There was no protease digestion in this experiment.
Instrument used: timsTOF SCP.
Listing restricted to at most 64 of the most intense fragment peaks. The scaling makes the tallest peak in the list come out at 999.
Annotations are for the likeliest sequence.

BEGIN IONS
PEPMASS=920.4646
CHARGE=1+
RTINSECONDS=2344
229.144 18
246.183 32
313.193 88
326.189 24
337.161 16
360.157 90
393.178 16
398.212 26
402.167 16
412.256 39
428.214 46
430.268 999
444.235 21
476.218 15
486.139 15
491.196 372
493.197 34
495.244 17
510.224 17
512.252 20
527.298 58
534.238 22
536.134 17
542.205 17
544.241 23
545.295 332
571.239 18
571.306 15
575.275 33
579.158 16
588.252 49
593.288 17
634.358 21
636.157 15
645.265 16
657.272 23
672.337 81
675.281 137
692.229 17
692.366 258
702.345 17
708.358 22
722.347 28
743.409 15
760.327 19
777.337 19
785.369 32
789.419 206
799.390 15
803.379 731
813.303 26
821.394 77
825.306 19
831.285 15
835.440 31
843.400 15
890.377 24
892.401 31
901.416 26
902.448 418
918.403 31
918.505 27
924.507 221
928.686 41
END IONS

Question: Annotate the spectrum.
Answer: {"y2+": 246.18, "internal PSK": 313.19, "internal PFD": 360.16, "y4-H2O+": 412.26, "internal DPSK": 428.21, "y4+": 430.27, "b4+": 491.20, "internal PFDPS": 544.24, "y5+": 545.30, "b5+": 588.25, "b6-H2O+": 657.27, "internal PFDPSK": 672.34, "b6+": 675.28, "y6+": 692.37, "b7-H2O+": 785.37, "y7+": 789.42, "b7+": 803.38, "precursor-H2O+": 902.45}

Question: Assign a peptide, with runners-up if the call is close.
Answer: {"MPFDPSKV": "99%"}

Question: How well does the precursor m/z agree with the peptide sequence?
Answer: Error in ppm: +10.8 (calculated m/z 920.4546).